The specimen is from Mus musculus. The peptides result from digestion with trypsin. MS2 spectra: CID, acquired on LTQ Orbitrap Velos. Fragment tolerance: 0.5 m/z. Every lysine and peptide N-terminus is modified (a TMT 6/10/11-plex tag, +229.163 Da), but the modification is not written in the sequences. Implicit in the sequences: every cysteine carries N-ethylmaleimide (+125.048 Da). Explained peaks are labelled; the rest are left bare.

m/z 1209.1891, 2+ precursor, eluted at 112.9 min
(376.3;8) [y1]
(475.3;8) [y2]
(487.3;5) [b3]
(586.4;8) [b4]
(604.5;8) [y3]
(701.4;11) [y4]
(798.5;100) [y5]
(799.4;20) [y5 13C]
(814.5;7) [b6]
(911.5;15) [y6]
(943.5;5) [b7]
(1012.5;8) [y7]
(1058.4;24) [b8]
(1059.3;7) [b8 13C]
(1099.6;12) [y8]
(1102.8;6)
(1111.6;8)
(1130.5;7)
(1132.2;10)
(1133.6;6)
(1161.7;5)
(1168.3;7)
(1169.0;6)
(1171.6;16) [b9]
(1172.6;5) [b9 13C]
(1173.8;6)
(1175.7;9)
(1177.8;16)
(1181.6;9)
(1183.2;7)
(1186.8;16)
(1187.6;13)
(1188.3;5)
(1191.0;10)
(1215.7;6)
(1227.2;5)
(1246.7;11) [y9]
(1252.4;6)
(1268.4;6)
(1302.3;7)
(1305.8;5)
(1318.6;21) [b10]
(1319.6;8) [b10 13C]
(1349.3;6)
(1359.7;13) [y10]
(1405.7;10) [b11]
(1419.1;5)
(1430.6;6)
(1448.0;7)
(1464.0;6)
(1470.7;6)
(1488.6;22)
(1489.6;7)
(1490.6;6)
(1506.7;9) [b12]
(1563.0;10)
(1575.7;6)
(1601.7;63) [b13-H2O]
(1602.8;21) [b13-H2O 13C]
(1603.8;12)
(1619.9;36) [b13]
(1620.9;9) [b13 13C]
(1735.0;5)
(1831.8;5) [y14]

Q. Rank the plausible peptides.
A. SGLVVEEDLFSTLPPEVK
Confidence: confident, 99%

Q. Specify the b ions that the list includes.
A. b3, b4, b6, b7, b8, b9, b10, b11, b12 and b13.

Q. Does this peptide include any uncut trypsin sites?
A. None.